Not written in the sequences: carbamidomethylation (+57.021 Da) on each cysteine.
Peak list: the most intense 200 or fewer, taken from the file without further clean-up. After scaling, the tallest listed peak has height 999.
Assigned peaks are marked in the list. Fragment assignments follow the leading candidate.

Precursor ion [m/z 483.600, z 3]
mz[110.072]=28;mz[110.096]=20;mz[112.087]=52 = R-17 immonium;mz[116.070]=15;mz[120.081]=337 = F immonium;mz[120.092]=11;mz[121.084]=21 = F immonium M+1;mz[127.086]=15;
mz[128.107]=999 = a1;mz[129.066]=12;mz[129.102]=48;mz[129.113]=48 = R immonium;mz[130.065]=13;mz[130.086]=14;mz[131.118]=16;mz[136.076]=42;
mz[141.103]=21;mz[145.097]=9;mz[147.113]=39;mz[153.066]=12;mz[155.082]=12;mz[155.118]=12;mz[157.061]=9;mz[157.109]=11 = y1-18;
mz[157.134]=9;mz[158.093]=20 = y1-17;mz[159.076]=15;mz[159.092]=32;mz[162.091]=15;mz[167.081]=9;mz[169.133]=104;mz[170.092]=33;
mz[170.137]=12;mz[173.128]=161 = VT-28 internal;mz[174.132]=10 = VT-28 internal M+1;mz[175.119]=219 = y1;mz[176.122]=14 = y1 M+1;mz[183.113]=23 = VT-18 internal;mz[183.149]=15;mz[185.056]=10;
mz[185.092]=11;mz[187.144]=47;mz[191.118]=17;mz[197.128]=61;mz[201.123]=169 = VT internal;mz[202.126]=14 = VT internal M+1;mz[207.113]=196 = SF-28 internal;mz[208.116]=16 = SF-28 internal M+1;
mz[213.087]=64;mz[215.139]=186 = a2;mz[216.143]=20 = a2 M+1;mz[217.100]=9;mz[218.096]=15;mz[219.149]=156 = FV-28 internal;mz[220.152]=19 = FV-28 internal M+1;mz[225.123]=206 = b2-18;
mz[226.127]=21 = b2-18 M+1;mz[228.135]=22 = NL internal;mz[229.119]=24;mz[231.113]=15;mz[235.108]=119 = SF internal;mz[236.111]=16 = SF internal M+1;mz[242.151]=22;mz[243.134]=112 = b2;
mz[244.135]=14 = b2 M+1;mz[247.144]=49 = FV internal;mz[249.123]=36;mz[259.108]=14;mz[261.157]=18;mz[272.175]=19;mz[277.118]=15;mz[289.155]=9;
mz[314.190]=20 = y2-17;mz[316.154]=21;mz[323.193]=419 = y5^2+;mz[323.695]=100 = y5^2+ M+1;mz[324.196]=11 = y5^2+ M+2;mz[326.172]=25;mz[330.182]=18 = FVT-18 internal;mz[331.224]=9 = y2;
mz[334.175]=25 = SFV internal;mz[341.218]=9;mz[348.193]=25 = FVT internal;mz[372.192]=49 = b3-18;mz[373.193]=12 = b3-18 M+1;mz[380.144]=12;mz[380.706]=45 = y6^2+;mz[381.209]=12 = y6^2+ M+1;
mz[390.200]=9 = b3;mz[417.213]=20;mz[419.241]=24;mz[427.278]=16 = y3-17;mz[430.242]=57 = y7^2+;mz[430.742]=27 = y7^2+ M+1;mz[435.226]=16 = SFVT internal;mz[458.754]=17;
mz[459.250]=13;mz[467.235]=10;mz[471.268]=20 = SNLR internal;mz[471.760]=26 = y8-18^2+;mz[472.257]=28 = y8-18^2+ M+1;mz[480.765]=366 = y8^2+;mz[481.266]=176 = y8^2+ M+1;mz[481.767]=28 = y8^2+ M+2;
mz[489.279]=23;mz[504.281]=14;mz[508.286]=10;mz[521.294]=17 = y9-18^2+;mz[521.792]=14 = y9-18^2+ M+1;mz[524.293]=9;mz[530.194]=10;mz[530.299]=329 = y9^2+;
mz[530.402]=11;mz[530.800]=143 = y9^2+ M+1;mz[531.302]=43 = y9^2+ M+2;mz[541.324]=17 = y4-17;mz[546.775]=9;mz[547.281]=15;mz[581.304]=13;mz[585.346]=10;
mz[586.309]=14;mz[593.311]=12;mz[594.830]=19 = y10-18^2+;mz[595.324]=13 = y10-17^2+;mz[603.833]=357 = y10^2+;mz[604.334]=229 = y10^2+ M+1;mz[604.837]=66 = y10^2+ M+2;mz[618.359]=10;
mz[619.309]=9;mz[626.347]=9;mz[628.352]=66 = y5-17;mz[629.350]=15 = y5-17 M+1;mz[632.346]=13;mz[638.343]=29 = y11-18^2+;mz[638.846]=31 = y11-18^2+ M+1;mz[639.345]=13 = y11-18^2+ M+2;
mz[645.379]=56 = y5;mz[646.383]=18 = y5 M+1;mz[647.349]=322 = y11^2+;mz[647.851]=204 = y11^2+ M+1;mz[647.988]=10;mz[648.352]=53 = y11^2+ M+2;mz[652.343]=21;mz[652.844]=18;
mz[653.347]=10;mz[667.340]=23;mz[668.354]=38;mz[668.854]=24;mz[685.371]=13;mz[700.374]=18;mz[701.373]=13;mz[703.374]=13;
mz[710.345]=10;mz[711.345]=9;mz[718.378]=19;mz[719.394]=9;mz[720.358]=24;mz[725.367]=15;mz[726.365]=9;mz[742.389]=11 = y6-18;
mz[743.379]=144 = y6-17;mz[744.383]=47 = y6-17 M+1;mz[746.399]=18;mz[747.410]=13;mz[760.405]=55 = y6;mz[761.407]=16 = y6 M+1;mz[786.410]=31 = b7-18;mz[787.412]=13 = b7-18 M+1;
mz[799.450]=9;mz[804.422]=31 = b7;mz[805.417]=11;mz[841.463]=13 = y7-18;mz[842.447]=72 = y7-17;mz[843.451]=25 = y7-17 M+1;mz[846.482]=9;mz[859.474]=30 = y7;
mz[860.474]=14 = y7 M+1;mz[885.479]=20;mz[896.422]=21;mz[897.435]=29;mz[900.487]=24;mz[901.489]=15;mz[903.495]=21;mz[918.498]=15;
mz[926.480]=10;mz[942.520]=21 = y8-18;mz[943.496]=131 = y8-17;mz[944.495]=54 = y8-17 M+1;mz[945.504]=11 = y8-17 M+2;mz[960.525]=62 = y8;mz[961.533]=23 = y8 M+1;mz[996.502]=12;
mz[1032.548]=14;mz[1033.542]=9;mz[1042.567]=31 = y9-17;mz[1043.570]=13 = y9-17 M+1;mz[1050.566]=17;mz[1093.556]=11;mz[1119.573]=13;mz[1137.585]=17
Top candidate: [Acetyl]-LSFVTVDSNLRR
Estimated confidence: fairly high, 90%
Modified residues: acetylation on the N-terminus
Formula: C63H105N19O20
Calculated mass: 1447.7783 Da
Share of listed intensity explained: 80%
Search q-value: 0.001
Protein's organism: Bos taurus
Observed mass: 1447.778 Da
Order not fixed by the main ion series: S8-L10

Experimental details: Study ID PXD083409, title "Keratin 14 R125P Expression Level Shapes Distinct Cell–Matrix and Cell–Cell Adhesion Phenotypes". Sample origin: Homo sapiens. Experimental condition: material: integrin adhesion complexes from keratinocytes; time: 72 h culture; extract: DTBP-crosslinked integrin adhesion complex isolation, in-gel trypsin digestion. Protein digestion was performed with trypsin. Measurements were performed with Q Exactive HF as the instrument.